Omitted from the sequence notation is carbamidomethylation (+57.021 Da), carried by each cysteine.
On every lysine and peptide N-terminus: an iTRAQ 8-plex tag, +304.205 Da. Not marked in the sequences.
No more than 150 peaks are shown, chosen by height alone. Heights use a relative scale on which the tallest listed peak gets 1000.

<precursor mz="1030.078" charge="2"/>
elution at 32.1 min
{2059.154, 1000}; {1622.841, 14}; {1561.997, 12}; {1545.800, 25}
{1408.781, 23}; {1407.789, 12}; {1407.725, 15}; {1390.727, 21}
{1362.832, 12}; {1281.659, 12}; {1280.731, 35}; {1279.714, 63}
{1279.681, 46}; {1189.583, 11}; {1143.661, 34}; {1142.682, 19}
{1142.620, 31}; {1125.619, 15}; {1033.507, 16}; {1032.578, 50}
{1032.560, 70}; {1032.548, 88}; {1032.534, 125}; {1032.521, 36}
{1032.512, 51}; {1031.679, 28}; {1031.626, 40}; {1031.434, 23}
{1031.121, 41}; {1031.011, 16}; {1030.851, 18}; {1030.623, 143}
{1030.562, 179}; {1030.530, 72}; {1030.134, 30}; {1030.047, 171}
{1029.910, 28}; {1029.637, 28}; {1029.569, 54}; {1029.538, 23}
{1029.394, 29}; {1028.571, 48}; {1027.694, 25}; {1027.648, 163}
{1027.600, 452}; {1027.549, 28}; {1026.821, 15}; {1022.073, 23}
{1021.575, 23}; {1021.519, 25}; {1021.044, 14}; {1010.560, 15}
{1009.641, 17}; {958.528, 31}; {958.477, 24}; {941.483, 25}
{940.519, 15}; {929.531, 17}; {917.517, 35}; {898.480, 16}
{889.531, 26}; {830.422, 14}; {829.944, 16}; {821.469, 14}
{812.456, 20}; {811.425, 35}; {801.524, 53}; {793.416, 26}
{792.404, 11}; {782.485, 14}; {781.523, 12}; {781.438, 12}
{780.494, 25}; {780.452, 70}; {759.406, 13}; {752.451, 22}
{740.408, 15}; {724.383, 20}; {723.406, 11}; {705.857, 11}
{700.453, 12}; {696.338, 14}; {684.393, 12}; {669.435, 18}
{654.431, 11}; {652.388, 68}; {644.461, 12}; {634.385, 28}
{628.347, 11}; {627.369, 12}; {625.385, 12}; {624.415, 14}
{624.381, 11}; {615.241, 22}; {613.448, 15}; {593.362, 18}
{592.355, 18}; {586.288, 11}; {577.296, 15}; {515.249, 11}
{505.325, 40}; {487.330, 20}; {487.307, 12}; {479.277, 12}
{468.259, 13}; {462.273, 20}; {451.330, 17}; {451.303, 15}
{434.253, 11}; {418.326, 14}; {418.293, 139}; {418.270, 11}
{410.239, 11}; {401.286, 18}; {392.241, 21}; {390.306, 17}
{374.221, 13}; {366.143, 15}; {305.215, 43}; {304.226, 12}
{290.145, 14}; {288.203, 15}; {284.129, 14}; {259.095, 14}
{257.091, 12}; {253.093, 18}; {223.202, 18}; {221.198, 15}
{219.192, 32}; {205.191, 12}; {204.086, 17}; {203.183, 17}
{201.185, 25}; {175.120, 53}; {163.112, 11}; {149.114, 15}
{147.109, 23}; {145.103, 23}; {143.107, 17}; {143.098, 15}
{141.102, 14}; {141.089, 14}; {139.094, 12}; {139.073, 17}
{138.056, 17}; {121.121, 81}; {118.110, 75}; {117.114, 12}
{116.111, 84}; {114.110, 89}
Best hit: LSFQHDPETSVLILR (confidence 99%)
Chemical formula: C86[13C]7H151N24[15N]O27
Calculated monoisotopic mass: 2058.1416 Da
Intensity explained: 47%
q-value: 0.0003
Protein match: Glucosidase II alpha subunit (GANAB, A0ABI8ARR4)
Protein positions: 915-929
Organism: Felis catus
Residues the ladder does not order: P7-E8, T9-S10
Peak identities: 114.110 is reporter ion; 116.111 is reporter ion; 117.114 is reporter ion; 118.110 is reporter ion; 121.121 is reporter ion; 175.120 is y_1; 288.203 is y_2; 305.215 is whole tag; 390.306 is a_1; 401.286 is y_3; 418.293 is b_1; 505.325 is b_2; 613.448 is y_5; 624.415 is a_3; 634.385 is b_3-18; 652.388 is b_3; 780.452 is b_4; 801.524 is y_7; 829.944 is b_12^2; 917.517 is b_5; 1021.575 is p-17^2; 1022.073 is p-17^2 M+1; 1027.600 is y_9; 1032.548 is b_6; 1125.619 is y_10-17; 1142.620 is y_10; 1279.714 is y_11; 1390.727 is y_12-17; 1407.789 is y_12; 1545.800 is b_11; 2059.154 is p

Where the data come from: Derived from Felis catus. Recorded for this sample: time: 7 days post-infection. The digestion used trypsin. Source instrument: TripleTOF 5600.